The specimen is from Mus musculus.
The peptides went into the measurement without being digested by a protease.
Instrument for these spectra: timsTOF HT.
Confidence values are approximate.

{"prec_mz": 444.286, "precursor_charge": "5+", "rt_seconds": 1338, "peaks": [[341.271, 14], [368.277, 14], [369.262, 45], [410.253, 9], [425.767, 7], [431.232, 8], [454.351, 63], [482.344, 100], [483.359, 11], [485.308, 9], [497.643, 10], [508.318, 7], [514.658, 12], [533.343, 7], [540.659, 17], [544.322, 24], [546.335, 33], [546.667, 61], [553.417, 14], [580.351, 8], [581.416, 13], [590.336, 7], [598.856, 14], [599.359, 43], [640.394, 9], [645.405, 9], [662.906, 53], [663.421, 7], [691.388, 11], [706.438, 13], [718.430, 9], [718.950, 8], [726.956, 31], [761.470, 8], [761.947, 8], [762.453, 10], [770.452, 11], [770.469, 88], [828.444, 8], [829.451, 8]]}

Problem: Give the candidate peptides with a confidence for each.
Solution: RIVLVPSKKVRLHFLQRQ [0.99]

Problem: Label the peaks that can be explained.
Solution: 431.232 = y3, 544.322 = y4, 691.388 = y5, 828.444 = y6, 598.856 = y9(2+), 662.906 = y10(2+), 726.956 = y11(2+), 770.469 = y12(2+), 546.335 = y13(3+), 369.262 = b3, 482.344 = b4, 581.416 = b5, 590.336 = y9-NH3(2+), 718.430 = y11-NH3(2+), 761.470 = y12-H2O(2+), 761.947 = y12-NH3(2+), 341.271 = a3, 454.351 = a4, 553.417 = a5, 546.667 = y13(3+) M+1, 762.453 = y12-NH3(2+) M+1, 829.451 = y6 M+1